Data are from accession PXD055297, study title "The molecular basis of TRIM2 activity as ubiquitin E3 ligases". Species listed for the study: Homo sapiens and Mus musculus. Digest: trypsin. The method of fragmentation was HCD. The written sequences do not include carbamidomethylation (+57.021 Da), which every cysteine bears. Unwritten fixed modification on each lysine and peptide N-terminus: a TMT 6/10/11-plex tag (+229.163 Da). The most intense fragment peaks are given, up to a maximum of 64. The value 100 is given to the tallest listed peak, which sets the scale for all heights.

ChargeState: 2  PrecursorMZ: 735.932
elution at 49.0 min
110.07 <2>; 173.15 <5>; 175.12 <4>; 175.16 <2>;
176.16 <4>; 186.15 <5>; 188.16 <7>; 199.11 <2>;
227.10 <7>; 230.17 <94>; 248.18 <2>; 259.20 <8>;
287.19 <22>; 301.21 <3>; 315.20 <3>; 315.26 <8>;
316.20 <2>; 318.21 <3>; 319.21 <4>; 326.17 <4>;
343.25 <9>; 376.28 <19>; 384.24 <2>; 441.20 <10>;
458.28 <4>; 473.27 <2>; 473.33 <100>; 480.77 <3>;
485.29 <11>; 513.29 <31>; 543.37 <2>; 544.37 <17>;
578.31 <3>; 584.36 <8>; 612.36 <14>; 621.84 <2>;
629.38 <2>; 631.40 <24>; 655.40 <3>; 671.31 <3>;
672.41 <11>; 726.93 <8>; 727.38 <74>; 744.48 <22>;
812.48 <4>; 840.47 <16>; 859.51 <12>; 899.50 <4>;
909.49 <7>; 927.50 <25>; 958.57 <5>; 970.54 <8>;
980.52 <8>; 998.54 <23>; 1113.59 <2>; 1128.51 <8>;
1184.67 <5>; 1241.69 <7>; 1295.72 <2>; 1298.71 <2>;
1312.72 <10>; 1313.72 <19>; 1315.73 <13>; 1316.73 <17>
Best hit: GPEVDISAPK
Match confidence: 0.99
Mods: only the fixed ones
Theoretical neutral mass: 1469.8495 Da
Residues whose order the peaks leave open: none
Matched peaks: 473.33 y2, 230.17 tag ion, 727.38 b5, 513.29 b3, 927.50 b7, 631.40 y4, 998.54 b8, 744.48 y5, 287.19 b1, 376.28 y1, 544.37 y3, 840.47 b6, 612.36 b4, 859.51 y6, 485.29 a3, 441.20 internal PEVD, 726.93 precursor-H2O^2+, 584.36 a4, 970.54 a8, 259.20 a1, 980.52 b8-H2O, 227.10 internal PE, 909.49 b7-H2O, 958.57 y7, 1184.67 y9, 812.48 a6, 899.50 a7, 326.17 internal PEV, 384.24 b2, 199.11 internal PE-CO